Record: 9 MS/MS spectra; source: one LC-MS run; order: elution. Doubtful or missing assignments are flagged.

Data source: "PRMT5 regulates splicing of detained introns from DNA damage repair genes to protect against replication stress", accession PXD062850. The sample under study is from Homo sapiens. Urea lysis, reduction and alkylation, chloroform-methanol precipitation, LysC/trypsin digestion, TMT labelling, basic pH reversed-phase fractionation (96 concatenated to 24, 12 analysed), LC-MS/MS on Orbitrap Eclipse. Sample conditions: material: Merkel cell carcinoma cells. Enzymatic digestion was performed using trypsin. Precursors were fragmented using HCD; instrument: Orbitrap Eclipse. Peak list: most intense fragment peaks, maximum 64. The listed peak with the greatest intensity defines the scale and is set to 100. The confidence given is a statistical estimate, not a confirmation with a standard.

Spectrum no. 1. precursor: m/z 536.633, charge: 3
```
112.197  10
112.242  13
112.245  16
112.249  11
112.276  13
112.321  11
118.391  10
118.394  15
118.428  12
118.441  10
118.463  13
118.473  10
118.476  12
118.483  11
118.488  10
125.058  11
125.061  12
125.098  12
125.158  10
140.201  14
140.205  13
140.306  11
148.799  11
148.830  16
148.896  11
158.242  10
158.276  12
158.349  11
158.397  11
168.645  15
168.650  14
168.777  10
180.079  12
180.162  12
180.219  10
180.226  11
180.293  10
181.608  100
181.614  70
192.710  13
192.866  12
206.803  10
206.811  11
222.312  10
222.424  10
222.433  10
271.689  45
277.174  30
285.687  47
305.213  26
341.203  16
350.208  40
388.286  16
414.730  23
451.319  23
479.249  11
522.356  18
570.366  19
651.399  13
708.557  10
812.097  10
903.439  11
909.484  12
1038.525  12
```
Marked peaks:
* 277.174 = b2-NH3++
* 285.687 = b2++
* 305.213 = cleaved tag
* 341.203 = b3-H2O++
* 350.208 = b3++
* 414.730 = b4++
* 451.319 = y1+
* 479.249 = b5++
* 522.356 = y2+
* 570.366 = b2+
* 651.399 = y3+
* 909.484 = y5+
* 1038.525 = y6+
Candidate sequences:
* (+304.21)-KHEEEEAK(+304.21)	about even
* K(+304.21)HEEEEAK(+304.21)	less likely
The doubt is over which residue is modified.
Neutral mass: 1606.877 Da

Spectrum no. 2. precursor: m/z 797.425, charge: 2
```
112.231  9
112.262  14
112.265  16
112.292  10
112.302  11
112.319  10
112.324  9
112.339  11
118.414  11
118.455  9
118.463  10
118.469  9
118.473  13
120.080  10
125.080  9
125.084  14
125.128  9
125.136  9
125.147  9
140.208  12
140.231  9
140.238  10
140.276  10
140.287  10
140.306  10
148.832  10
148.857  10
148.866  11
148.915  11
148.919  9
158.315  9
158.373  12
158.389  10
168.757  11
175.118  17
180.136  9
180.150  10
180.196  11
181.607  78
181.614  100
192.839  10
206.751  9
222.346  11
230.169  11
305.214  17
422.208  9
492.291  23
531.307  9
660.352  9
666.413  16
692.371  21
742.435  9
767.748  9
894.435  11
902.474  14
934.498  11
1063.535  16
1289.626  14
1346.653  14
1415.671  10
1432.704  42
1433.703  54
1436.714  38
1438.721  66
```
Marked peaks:
* 120.080 = imm. F
* 175.118 = y1+
* 305.214 = cleaved tag
* 492.291 = y4+
* 531.307 = b2+
* 660.352 = b3+
* 692.371 = y6+
* 902.474 = b5+
* 934.498 = y8+
* 1063.535 = y9+
Candidate sequences:
* (+304.21)-PEELEAEAVFR	more likely than not
Neutral mass: 1592.835 Da

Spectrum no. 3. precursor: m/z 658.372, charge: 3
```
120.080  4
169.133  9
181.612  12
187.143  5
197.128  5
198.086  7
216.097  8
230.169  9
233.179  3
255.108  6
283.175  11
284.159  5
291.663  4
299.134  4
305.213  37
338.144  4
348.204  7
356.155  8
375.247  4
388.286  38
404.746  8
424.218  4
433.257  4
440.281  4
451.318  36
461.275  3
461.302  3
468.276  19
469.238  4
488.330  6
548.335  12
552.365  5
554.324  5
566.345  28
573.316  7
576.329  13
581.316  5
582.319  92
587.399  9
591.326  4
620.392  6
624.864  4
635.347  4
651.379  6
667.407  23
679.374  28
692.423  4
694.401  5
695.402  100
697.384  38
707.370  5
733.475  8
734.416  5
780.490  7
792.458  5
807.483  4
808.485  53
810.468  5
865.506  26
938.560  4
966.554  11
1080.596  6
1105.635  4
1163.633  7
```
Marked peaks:
* 169.133 = internal-T(-18.01)I-CO
* 197.128 = internal-T(-18.01)I
* 198.086 = internal-NT(-18.01)
* 216.097 = internal-TN
* 299.134 = internal-TNT(-18.01)
* 305.213 = cleaved tag
* 356.155 = internal-GTNT(-18.01)
* 440.281 = a1+
* 451.318 = y1+
* 468.276 = b1+
* 548.335 = y2-H2O+
* 554.324 = a2+
* 566.345 = y2+
* 582.319 = b2+
* 667.407 = a3+
* 679.374 = y3-H2O+
* 695.402 = b3+
* 697.384 = y3+
* 780.490 = a4+
* 792.458 = y4-H2O+
* 808.485 = b4+
* 810.468 = y4+
* 865.506 = b5+
* 938.560 = a6+
* 966.554 = b6+
* 1080.596 = b7+
* 1163.633 = b8+
Candidate sequences:
* (+304.21)-YNILGTNT(-18.01)IMDK(+304.21)	highly likely
Calculated monoisotopic mass: 1972.0949 Da; Intensity explained: 71%; Neutral mass: 1972.094 Da

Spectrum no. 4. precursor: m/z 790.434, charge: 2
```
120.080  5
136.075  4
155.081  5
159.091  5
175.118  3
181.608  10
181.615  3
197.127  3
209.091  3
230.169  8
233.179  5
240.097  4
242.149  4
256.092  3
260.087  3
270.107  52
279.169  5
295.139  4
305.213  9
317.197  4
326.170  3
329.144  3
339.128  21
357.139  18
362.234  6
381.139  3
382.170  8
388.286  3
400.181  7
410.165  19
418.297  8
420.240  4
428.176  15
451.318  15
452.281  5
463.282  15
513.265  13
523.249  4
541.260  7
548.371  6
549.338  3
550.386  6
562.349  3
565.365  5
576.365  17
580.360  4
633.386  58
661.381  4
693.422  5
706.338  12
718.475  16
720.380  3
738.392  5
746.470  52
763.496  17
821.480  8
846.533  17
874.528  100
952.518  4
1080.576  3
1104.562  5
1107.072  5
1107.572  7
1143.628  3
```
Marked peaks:
* 120.080 = imm. F
* 155.081 = internal-PG
* 242.149 = internal-LQ
* 260.087 = internal-GDS
* 270.107 = internal-PGD
* 279.169 = y2+
* 305.213 = cleaved tag
* 357.139 = internal-PGDS
* 362.234 = b1+
* 428.176 = internal-PGDSA
* 463.282 = b2+
* 541.260 = internal-PGDSAL
* 548.371 = a3+
* 576.365 = b3+
* 633.386 = b4+
* 706.338 = y7+
* 718.475 = a5+
* 746.470 = b5+
* 846.533 = a6+
* 874.528 = b6+
* 1143.628 = b9+
Candidate sequences:
* (+304.21)-GTLGLQPGDSALF	almost certain
Calculated monoisotopic mass: 1578.8578 Da; Intensity explained: 62%; Neutral mass: 1578.853 Da

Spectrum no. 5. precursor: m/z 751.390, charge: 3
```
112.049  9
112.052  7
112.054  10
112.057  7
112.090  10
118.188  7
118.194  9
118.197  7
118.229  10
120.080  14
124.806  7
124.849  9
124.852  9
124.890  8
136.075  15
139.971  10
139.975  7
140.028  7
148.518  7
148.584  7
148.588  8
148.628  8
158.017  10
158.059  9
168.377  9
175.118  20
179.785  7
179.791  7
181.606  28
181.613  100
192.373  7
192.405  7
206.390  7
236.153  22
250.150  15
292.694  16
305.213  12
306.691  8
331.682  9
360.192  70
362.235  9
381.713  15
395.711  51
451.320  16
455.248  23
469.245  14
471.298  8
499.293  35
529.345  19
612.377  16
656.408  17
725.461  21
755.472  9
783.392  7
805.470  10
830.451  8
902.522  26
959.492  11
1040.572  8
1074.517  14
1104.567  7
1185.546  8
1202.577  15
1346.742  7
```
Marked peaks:
* 120.080 = imm. F
* 136.075 = imm. Y
* 175.118 = y1+
* 250.150 = b2++
* 305.213 = cleaved tag
* 331.682 = b3++
* 360.192 = b4++
* 362.235 = b1+
* 395.711 = b5++
* 469.245 = b6++
* 471.298 = a2+
* 499.293 = b2+
* 529.345 = y4+
* 830.451 = y6+
* 959.492 = y7+
* 1074.517 = y8+
* 1185.546 = y9-NH3+
* 1202.577 = y9+
Candidate sequences:
* (+304.21)-GHYGAFLQDEWDLLQR	highly likely
Calculated monoisotopic mass: 2251.1347 Da; Intensity explained: 37%; Neutral mass: 2251.148 Da

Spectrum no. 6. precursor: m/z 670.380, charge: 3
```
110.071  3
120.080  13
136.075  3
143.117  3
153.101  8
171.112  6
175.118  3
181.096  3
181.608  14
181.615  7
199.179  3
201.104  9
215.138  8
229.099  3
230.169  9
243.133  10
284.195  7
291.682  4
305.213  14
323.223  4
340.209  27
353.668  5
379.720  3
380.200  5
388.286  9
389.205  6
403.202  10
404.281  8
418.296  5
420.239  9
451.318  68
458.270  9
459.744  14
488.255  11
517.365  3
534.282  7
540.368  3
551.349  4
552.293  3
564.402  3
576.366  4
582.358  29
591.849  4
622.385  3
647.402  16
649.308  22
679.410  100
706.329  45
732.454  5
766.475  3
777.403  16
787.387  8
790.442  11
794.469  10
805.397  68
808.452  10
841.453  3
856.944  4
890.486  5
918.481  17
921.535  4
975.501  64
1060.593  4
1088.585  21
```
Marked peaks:
* 143.117 = internal-IG-CO
* 171.112 = internal-IG
* 201.104 = internal-PM-CO
* 215.138 = internal-LE-CO
* 229.099 = internal-PM
* 243.133 = internal-LE
* 284.195 = internal-IGL
* 291.682 = y2++
* 305.213 = cleaved tag
* 340.209 = y3++
* 420.239 = b1+
* 451.318 = y1+
* 534.282 = b2+
* 582.358 = y2+
* 649.308 = b3+
* 679.410 = y3+
* 706.329 = b4+
* 777.403 = a5+
* 787.387 = b5-H2O+
* 790.442 = y4-H2O+
* 805.397 = b5+
* 808.452 = y4+
* 890.486 = a6+
* 918.481 = b6+
* 921.535 = y5+
* 975.501 = b7+
* 1060.593 = a8+
* 1088.585 = b8+
Candidate sequences:
* (+304.21)-DNN(+0.98)GVIGLLEPMK(+304.21)	almost certain
Calculated monoisotopic mass: 2008.1160 Da; Intensity explained: 73%; Neutral mass: 2008.118 Da

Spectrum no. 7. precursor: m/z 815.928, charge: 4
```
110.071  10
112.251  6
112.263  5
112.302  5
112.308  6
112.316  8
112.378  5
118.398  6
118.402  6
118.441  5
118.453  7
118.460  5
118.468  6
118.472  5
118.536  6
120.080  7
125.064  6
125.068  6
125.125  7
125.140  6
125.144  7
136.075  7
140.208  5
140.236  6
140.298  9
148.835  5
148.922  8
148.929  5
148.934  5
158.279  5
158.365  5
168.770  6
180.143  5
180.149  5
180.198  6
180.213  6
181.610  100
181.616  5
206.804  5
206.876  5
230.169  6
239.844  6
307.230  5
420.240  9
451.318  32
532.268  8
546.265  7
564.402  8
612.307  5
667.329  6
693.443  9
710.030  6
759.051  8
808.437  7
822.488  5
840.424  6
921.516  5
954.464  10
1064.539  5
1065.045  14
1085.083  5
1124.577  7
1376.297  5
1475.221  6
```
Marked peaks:
* 110.071 = imm. H
* 120.080 = imm. F
* 136.075 = imm. Y
* 420.240 = b1+
* 451.318 = y1+
* 546.265 = b6++
* 564.402 = y2+
* 667.329 = b8++
* 693.443 = y3+
* 710.030 = b15+++
* 759.051 = b16+++
* 822.488 = y4+
* 840.424 = b4+
* 954.464 = b5+
* 1064.539 = b15++
* 1065.045 = b15++ iso1
* 1085.083 = y15++
Candidate sequences:
* (+304.21)-DFC(+57.02)LNHLEEARPLVEFYEEIK(+304.21) picked at isotope +1	almost certain
Calculated monoisotopic mass: 3258.6880 Da; Intensity explained: 29%; Neutral mass: 3259.683 Da (M+1 peak)

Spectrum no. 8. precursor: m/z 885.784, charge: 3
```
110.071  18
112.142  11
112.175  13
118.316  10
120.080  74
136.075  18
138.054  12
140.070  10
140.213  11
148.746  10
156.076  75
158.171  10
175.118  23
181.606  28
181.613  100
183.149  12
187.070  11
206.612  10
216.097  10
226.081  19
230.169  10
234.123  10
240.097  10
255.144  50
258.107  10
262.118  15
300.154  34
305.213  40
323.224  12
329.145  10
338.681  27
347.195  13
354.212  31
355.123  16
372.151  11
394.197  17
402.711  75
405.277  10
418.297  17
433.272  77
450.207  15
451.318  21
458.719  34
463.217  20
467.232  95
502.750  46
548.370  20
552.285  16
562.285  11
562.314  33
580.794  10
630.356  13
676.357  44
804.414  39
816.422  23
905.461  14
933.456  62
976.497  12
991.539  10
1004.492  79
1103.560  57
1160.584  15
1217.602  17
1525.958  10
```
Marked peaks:
* 110.071 = imm. H
* 120.080 = imm. F
* 136.075 = imm. Y
* 156.076 = y1+
* 187.070 = internal-GE
* 216.097 = internal-SQ
* 240.097 = internal-QE-H2O
* 255.144 = y2+
* 258.107 = internal-QE
* 262.118 = internal-GGF
* 300.154 = internal-EAV
* 305.213 = cleaved tag
* 329.145 = internal-QEA
* 354.212 = y3+
* 372.151 = internal-ENQ
* 405.277 = a1+
* 433.272 = b1+
* 463.217 = internal-GELY
* 562.314 = b2+
* 630.356 = y5+
* 676.357 = b3+
* 804.414 = b4+
* 816.422 = y7+
* 905.461 = a5+
* 933.456 = b5+
* 976.497 = a6+
* 1004.492 = b6+
* 1103.560 = b7+
* 1160.584 = b8+
* 1217.602 = b9+
Candidate sequences:
* (+304.21)-QENQEAVGGFFSQIGELYVVH	almost certain
Calculated monoisotopic mass: 2654.3301 Da; Intensity explained: 55%; Neutral mass: 2654.330 Da

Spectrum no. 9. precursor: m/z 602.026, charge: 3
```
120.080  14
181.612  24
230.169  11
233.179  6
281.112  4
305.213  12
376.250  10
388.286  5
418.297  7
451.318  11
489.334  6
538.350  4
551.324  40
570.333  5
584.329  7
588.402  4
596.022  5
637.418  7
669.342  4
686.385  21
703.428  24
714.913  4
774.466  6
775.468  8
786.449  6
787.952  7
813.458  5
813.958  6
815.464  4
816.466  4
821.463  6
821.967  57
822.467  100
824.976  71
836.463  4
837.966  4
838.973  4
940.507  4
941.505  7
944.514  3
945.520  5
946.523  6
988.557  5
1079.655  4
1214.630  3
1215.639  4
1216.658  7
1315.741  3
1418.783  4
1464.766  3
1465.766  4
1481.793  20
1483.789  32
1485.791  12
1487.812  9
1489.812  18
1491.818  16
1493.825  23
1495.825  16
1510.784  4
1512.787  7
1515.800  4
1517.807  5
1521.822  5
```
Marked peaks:
* 305.213 = cleaved tag
* 376.250 = b1+
* 451.318 = y1+
* 489.334 = b2+
* 538.350 = y2+
* 551.324 = y7++
* 588.402 = b3+
* 596.022 = p-H2O+++
* 637.418 = y3+
* 703.428 = b4+
* 714.913 = y10++
* 988.557 = y6+
* 1216.658 = y8+
* 1315.741 = y9+
Candidate sequences:
* (+304.21)-ALVDILSEVSK(+304.21) with a sodium ion in place of a proton (+21.982 Da); the site is not settled	highly likely
Neutral mass: 1803.056 Da